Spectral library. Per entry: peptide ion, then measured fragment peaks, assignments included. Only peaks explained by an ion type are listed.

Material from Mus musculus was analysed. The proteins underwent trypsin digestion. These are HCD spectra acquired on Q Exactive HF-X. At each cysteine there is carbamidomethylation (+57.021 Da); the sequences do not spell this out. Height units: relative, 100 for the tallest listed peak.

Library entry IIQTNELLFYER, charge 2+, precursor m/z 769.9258
120.083 | 24.2 imm F
136.078 | 29.0 imm Y
175.122 | 38.9 y_1
199.184 | 100.0 a_2
212.106 | 14.8 internal-QT-18
227.179 | 36.3 b_2
230.117 | 12.6 internal-QT
242.154 | 13.0 internal-IQ
304.166 | 14.6 y_2
355.240 | 16.8 b_3
467.232 | 33.6 y_3
614.302 | 56.0 y_4
647.835 | 32.0 y_10-18^2
727.388 | 49.6 y_5
840.471 | 40.7 y_6
969.521 | 24.7 y_7
1083.563 | 39.8 y_8
1184.612 | 72.6 y_9
1294.667 | 11.8 y_10-18
1295.650 | 26.0 y_10-17
1312.673 | 51.8 y_10
Posterior probability: 90%